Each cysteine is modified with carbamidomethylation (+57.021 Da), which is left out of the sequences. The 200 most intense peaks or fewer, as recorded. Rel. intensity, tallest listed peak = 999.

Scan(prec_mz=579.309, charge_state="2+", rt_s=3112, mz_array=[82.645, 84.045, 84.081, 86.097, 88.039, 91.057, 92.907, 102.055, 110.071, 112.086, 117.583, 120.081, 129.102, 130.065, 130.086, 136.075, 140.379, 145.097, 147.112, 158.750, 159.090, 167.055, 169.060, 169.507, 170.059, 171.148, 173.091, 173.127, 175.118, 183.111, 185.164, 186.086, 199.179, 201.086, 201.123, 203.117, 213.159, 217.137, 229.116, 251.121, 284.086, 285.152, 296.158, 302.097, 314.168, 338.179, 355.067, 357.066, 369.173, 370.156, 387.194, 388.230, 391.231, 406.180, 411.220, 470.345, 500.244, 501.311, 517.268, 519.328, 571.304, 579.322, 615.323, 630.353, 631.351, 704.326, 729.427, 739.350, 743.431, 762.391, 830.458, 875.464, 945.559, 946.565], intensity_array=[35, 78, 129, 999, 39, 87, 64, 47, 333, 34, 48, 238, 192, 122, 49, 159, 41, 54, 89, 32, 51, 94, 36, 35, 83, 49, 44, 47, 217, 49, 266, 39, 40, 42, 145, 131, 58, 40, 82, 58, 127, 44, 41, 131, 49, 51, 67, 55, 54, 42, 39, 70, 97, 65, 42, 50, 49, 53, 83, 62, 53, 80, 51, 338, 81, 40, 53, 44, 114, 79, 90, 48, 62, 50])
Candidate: EGDLILEVNR, probability 99%
Chemical formula: C49H84N14O18
Share of listed intensity explained: 35%
Bond coverage: 6 of 9
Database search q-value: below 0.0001
Protein: Putative periplasmic serine endoprotease DegP-like (NITMOv2_3472, A0A0K2GG75)
Protein positions: 465-474
Residues the ladder does not order: E1-D3, V8-N9
Matched peaks:
immonium L/I 86.10
y5 630.35
y1 175.12
b3 302.10
b3-H2O 284.09
y6 743.43
y4 517.27
y5 13C 631.35
immonium E-H2O 84.05
y3 388.23
y4-NH3 500.24
a1 102.06
immonium D 88.04
b2-H2O 169.06
immonium R-NH3 112.09

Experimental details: The material is from Nitrospira moscoviensis. Sample conditions: run type: fraction series; strain: M-1; genome: NZ_CP011801.1; material: cells; medium: NOB mineral salts medium with nitrite; setting: membrane bioreactor, steady state; extract: soluble protein fraction, high pH reversed-phase fractionated; fraction: high pH fraction 8. The enzyme used for digestion was trypsin. Spectra from Q Exactive.